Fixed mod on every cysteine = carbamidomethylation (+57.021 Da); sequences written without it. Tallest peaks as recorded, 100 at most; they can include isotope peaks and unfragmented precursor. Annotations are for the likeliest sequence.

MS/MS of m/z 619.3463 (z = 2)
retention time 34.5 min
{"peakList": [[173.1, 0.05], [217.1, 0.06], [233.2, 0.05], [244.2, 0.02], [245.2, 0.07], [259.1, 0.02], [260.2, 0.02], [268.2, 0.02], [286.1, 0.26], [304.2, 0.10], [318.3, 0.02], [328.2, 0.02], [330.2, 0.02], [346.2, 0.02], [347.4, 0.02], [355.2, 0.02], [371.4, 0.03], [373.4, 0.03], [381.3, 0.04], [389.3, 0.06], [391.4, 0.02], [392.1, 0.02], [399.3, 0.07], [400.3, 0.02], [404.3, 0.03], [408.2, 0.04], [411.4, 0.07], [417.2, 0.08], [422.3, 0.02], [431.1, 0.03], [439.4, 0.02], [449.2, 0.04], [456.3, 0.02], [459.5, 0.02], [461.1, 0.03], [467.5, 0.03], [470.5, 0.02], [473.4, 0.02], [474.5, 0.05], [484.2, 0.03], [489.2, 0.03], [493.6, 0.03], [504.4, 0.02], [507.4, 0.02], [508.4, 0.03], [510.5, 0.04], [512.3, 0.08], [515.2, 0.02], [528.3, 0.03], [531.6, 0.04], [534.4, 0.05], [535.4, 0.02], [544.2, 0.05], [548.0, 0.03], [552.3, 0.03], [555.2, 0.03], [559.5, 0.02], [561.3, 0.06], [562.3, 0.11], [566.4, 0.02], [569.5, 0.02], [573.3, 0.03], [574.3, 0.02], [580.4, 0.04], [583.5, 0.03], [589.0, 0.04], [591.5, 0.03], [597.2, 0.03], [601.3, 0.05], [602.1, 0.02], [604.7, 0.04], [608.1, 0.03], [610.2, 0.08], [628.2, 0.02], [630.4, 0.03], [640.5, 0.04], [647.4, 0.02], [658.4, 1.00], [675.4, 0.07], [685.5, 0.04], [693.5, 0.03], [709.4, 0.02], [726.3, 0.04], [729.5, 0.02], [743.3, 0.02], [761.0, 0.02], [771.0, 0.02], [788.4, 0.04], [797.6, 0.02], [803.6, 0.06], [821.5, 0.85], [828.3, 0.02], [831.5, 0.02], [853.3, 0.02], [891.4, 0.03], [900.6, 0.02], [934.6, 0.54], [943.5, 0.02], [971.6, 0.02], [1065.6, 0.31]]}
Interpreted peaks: 173.1 -> b2, 260.2 -> y2, 286.1 -> b3-H2O, 304.2 -> b3, 373.4 -> y3, 389.3 -> a4, 399.3 -> b4-H2O, 400.3 -> b4-H2O M+1, 417.2 -> b4, 474.5 -> y4, 561.3 -> y5, 562.3 -> b5-H2O, 580.4 -> b5, 610.2 -> precursor-H2O++, 640.5 -> y6-H2O, 658.4 -> y6, 803.6 -> y7-H2O, 821.5 -> y7, 934.6 -> y8, 1065.6 -> y9
Best hit: ATMLYPSTILK
Reliability: 99%
Other possibilities: n/a
Modifications: none
Explained intensity: 61%
Bonds covered: 8 of 10
Neutral mass: 1236.678 Da
Order not shown by the fragments: A1-T2, L10-K11

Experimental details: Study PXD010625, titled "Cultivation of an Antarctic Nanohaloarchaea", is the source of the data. The sample: run type: fraction series; organism: Candidatus Nanohaloarchaeum antarcticus with Halorubrum lacusprofundi (enrichment co-culture); material: cells (whole cell protein extract); extract: SDS-PAGE gel slice, in-gel trypsin digest; fraction: gel slice 95-175 kDa. The digest was prepared with trypsin. Spectrometer: Orbitrap Fusion Lumos. Fragment m/z values are accurate only to about 0.5.